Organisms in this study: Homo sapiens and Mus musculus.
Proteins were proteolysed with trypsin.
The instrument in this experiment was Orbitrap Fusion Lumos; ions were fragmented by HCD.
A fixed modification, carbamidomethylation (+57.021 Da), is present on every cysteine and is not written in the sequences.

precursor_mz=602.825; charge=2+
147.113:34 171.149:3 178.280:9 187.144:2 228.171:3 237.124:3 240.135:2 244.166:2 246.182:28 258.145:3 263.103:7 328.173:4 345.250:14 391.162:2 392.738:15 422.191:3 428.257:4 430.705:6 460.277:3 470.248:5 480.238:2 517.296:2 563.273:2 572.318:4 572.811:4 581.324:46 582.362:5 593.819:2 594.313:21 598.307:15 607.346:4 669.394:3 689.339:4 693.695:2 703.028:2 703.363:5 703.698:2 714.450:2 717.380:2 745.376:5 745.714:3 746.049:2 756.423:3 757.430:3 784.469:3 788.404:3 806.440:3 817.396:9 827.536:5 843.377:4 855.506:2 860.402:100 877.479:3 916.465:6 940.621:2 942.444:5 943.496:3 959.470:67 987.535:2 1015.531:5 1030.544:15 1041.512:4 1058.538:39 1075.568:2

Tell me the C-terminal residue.
K, lysine.

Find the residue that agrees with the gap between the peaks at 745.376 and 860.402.
A gap of 115.026 fits aspartate (D), residue mass 115.027.

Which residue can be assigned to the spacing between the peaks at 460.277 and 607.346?
That is a gap of 147.069, so it matches phenylalanine (F) (residue mass 147.068).

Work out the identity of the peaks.
b(7) = 860.402; b(8) = 959.470; b(9) = 1058.538; y(1) = 147.113; y(2) = 246.182; parent-NH3²⁺ = 594.313; b(5) = 598.307; a(9) = 1030.544; y(3) = 345.250; FD internal = 263.103; b(7)²⁺ = 430.705; b(4) = 470.248; b(6) = 745.376; b(8)-NH3 = 942.444; b(7)-NH3 = 843.377; b(2) = 328.173; y(5) = 607.346; b(9)-NH3 = 1041.512; y(8) = 877.479; y(2)-H2O = 228.171; y(4) = 460.277; y(7) = 806.440; b(7)-NH3²⁺ = 422.191; a(6) = 717.380; y(9)²⁺ = 517.296; parent-H2O²⁺ = 593.819; b(8)²⁺ = 480.238; QFD internal = 391.162

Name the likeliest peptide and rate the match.
[+43.0058]-QRAAQFDVVK
Chance of being right: 85%
Lower-ranked matches: other, 15%